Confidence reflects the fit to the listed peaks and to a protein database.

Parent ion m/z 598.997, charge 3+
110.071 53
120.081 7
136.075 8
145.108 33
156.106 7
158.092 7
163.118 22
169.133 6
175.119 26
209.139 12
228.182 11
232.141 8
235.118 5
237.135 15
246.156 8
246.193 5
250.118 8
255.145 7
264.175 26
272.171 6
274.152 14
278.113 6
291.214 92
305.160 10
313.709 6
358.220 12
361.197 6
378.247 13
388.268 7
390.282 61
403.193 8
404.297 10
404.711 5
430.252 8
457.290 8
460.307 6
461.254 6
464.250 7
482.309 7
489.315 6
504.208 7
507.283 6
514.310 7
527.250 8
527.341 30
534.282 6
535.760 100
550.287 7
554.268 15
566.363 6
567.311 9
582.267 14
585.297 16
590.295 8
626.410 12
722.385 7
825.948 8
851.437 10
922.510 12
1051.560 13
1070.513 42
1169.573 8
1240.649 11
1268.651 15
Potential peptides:
1. (+144.10)-ERHPGSFDVVHVK(+144.10) 0.99
Modified residues: an iTRAQ 4-plex tag on the N-terminus and an iTRAQ 4-plex tag on K13
Labelled peaks: y1+ at 291.214; y2+ at 390.282; y3+ at 527.341; y3++ at 264.175; y4+ at 626.410; y4++ at 313.709; b1+ at 274.152; b2+ at 430.252; b3+ at 567.311; b5++ at 361.197; b6++ at 404.711; b8+ at 1070.513; b8++ at 535.760; b9+ at 1169.573; b9++ at 585.297; b10+ at 1268.651; b3-NH3+ at 550.287; b8-NH3++ at 527.250; a1+ at 246.156; a10+ at 1240.649; internal VH-CO at 209.139; internal HP at 235.118; internal VH at 237.135; internal PGSFD at 504.208; imm(H) at 110.071; imm(F) at 120.081; cleaved tag at 145.108

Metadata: Sample from Mus musculus. Sample conditions: material: sperm; itraq mix: Cmtm4 knockout and wild type. The digesting enzyme was trypsin. Acquisition was done on Q Exactive.